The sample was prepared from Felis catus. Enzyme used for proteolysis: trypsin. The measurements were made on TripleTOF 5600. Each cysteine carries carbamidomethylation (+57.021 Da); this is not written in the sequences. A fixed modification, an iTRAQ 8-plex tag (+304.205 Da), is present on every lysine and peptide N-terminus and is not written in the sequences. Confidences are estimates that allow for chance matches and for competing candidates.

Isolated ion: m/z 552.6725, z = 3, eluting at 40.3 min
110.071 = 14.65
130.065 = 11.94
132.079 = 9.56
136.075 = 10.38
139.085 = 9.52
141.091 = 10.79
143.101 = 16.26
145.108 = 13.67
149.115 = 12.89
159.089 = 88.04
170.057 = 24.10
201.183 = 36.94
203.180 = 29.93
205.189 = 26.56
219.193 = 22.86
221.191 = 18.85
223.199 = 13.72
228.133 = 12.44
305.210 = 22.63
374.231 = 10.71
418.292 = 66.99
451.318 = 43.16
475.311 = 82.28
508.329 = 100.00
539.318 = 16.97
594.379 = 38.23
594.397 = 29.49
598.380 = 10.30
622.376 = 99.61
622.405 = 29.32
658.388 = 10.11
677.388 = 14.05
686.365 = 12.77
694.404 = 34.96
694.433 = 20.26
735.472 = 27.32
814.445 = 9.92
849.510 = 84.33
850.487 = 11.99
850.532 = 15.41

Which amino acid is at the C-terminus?
Lysine, symbol K.

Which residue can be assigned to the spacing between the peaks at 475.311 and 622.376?
Gap: 147.065 | Match: phenylalanine (F) | Residue mass: 147.068

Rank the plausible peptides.
LGFINIWGK
Probability correct: 0.99

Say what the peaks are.
622.38 b3
159.09 imm(W)
849.51 b5
475.31 b2
418.29 b1
451.32 y1
594.40 a3
735.47 b4
305.21 cleaved tag
694.43 y3
677.39 y3-NH3
228.13 internal IN

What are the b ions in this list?
b1, b2, b3, b4 and b5.

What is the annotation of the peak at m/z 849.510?
m/z 849.510, ion b5, the first 5 residues (LGFIN), charge 1+.

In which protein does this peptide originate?
P-type domain-containing protein (SI, A0ABI7WVT0), residues 1771 to 1779.